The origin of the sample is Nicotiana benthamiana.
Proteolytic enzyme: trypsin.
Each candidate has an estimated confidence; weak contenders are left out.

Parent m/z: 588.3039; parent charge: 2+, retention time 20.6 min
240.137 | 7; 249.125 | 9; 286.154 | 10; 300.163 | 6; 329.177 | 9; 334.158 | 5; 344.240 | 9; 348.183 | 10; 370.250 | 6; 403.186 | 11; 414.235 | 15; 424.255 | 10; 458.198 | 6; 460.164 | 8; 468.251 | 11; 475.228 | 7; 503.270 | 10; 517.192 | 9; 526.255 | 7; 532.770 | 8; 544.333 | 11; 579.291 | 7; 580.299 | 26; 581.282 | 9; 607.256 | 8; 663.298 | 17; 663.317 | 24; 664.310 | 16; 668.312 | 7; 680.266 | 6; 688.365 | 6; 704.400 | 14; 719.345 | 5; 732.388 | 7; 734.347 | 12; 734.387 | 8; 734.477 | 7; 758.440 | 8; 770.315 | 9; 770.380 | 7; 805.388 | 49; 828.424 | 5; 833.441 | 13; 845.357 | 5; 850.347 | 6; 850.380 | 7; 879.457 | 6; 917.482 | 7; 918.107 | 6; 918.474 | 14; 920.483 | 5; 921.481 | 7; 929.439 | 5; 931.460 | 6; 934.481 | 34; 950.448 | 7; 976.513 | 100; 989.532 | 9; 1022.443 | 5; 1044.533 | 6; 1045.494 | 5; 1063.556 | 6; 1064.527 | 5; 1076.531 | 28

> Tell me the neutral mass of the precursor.
From (m/z − 1.00728) × 2 we get 1174.593 Da.

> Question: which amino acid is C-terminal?
The residue is lysine (K).

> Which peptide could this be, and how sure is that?
VSAIAAWENSK
Confidence: near certain

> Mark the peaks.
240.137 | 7 b3-H2O; 249.125 | 9 unknown; 286.154 | 10 unknown; 300.163 | 6 unknown; 329.177 | 9 unknown; 334.158 | 5 unknown; 344.240 | 9 unknown; 348.183 | 10 y3; 370.250 | 6 unknown; 403.186 | 11 unknown; 414.235 | 15 unknown; 424.255 | 10 b5-H2O; 458.198 | 6 unknown; 460.164 | 8 unknown; 468.251 | 11 unknown; 475.228 | 7 unknown; 503.270 | 10 unknown; 517.192 | 9 unknown; 526.255 | 7 unknown; 532.770 | 8 unknown; 544.333 | 11 unknown; 579.291 | 7 precursor-H2O++; 580.299 | 26 unknown; 581.282 | 9 unknown; 607.256 | 8 unknown; 663.298 | 17 unknown; 663.317 | 24 y5; 664.310 | 16 unknown; 668.312 | 7 unknown; 680.266 | 6 unknown; 688.365 | 6 unknown; 704.400 | 14 unknown; 719.345 | 5 unknown; 732.388 | 7 unknown; 734.347 | 12 y6; 734.387 | 8 unknown; 734.477 | 7 unknown; 758.440 | 8 unknown; 770.315 | 9 unknown; 770.380 | 7 unknown; 805.388 | 49 y7; 828.424 | 5 b8; 833.441 | 13 unknown; 845.357 | 5 unknown; 850.347 | 6 unknown; 850.380 | 7 unknown; 879.457 | 6 unknown; 917.482 | 7 unknown; 918.107 | 6 unknown; 918.474 | 14 y8; 920.483 | 5 unknown; 921.481 | 7 unknown; 929.439 | 5 unknown; 931.460 | 6 unknown; 934.481 | 34 unknown; 950.448 | 7 unknown; 976.513 | 100 unknown; 989.532 | 9 unknown; 1022.443 | 5 unknown; 1044.533 | 6 unknown; 1045.494 | 5 unknown; 1063.556 | 6 unknown; 1064.527 | 5 unknown; 1076.531 | 28 y10

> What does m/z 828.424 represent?
At m/z 828.424: b8, corresponding to the first 8 residues (VSAIAAWE), charge 1+.